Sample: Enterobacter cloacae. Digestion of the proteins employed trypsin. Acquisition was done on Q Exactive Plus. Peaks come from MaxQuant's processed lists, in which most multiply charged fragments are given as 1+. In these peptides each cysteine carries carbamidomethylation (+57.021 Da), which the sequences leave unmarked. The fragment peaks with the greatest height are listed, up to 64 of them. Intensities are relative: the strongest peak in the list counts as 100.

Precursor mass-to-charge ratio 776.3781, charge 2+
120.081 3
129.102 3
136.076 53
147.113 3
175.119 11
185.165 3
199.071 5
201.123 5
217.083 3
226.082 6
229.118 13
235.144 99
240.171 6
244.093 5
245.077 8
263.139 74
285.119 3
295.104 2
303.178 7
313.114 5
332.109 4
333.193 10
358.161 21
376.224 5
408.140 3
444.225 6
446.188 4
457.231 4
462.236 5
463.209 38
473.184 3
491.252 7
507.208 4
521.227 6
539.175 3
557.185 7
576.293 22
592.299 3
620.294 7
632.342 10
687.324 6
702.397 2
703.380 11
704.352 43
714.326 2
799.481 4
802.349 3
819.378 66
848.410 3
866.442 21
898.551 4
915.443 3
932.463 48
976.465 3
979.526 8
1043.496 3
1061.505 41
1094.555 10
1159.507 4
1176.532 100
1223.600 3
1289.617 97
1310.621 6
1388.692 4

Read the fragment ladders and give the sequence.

With a charge of 2+, the precursor at m/z 776.3781 amounts to 1550.742 Da as a neutral molecule.

y ladder from the C-terminus, baseline water + proton = 19.018:
y1 175.119: +156.101 = R
y2 303.178: +128.059 = Q
y3 463.209: +160.031 = C(+57.02)
y4 576.293: +113.084 = L/I
y5 704.352: +128.059 = Q
y6 819.378: +115.026 = D
y7 932.463: +113.085 = L/I
y8 1061.505: +129.042 = E
y9 1176.532: +115.027 = D
y10 1289.617: +113.085 = L/I
y11 1388.692: +99.075 = V
Interval from the last y ion to the full peptide (MH+): 163.06 = Y

b series read N-terminus first; origin at a proton (1.007):
b2 263.139: +262.132 = a mass that would fit V + Y
b3 376.224: +113.085 = L/I
b4 491.252: +115.028 = D
b5 620.294: +129.042 = E
b7 848.410: +228.116 = a mass that would fit D + L/I, or E + V
b8 976.465: +128.055 = Q

YVIDELDQICQR is the matched peptide, and its calculated mass is 1550.740 Da. The ladders do not distinguish L from I.

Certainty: high
Fragment annotation:
m/z 1176.532: y9
m/z 235.144: a2
m/z 1289.617: y10
m/z 263.139: b2
m/z 819.378: y6
m/z 136.076: immonium Y
m/z 932.463: y7
m/z 704.352: y5
m/z 1061.505: y8
m/z 463.209: y3
m/z 576.293: y4
m/z 358.161: int(IDE)
m/z 229.118: int(ID)
m/z 175.119: y1
m/z 245.077: int(DE)
m/z 303.178: y2
m/z 491.252: b4
m/z 620.294: b5
m/z 687.324: y5-17
m/z 376.224: b3
m/z 201.123: int(ID-28)
m/z 244.093: int(DQ)
m/z 1388.692: y11
m/z 457.231: int(VIDE)
m/z 1159.507: y9-17
m/z 802.349: y6-17
m/z 1043.496: y8-18
m/z 848.410: b7
m/z 915.443: y7-17
m/z 976.465: b8
m/z 217.083: int(DE-28)
m/z 592.299: a5